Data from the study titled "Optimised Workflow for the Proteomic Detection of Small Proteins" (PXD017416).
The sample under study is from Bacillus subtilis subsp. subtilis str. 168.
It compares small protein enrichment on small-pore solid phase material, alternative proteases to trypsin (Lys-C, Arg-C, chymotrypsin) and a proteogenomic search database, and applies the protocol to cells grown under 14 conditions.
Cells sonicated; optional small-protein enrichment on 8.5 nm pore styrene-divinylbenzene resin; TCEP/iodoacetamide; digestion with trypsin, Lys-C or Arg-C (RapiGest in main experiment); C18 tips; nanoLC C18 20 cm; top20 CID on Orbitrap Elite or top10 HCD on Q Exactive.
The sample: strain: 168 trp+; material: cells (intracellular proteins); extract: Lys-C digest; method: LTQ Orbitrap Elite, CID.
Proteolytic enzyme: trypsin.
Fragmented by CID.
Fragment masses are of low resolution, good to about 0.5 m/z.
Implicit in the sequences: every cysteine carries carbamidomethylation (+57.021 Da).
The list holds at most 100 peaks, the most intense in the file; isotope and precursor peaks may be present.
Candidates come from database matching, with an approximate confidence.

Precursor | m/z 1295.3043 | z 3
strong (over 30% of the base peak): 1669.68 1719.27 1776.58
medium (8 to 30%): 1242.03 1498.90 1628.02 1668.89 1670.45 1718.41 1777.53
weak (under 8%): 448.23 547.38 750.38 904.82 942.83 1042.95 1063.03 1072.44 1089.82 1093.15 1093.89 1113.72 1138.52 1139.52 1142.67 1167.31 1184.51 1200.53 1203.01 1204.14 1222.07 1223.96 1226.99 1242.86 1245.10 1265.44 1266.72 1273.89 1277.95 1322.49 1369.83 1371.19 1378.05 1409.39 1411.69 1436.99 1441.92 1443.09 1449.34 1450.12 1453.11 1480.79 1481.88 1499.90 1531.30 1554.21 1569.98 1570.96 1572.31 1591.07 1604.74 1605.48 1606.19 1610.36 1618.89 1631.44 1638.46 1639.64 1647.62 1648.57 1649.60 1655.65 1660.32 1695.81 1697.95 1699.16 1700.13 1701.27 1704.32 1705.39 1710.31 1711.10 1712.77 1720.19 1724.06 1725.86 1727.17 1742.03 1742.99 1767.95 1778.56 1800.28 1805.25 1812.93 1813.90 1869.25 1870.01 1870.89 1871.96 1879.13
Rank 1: SQLMGIITRLQSLQETAEAANEPMQ(+0.98)RYFEVN(+0.98)GEK (likely, 70%); SQLMGIITRLQSLQETAEAANEPMQRYFEVN(+0.98)GEK as its M+1 isotope (unlikely, 15%); SQLMGIITRLQSLQETAEAAN(+0.98)EPMQRYFEVN(+0.98)GEK (unlikely, 5%)
Source protein: Uncharacterized protein YkuJ (ykuJ, O34588)
Protein's organism: Bacillus subtilis
Peak identities, taking the likeliest candidate: 547.38 [y5] | 1093.89 [y19^2+] | 1242.03 [b23^2+ or b11] | 1322.49 [y23^2+] | 1441.92 [b13] | 1443.09 [y25^2+] | 1569.98 [b14] | 1628.02 [y28^2+] | 1669.68 [b29^2+] | 1699.16 [b15] | 1700.13 [b15 13C] | 1719.27 [b30^2+] | 1776.58 [b31^2+] | 1800.28 [b16] | 1805.25 [b32^2+]